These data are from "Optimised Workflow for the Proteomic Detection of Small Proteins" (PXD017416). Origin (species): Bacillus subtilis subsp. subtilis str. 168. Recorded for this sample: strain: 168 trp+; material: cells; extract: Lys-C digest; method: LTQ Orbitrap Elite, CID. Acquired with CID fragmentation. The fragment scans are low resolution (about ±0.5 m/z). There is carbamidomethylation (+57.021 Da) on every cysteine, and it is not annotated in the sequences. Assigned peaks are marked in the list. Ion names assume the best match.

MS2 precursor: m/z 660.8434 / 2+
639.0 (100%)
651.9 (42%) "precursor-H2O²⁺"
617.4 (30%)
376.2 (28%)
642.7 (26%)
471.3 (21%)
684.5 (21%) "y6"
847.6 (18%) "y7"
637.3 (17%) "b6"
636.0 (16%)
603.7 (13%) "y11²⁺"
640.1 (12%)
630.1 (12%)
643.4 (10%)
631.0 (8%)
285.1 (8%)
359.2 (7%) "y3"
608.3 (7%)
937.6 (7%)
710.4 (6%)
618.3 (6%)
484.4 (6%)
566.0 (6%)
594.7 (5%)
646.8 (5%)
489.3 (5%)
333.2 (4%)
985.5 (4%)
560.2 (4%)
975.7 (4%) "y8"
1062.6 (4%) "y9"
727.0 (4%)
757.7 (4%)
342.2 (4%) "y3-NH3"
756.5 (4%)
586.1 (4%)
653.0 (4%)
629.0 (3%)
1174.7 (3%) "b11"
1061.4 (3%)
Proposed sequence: (carb)-AGSSQYPIDVLK
Confidence in the match: 0.85
Alternatives: anything else - 0.15
Modifications: carbamylation on the N-terminus
Elemental formula: C58H93N15O20
Precursor mass error: +0.1 ppm
Explained intensity: 27%
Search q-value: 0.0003
Precursor neutral mass: 1319.672 Da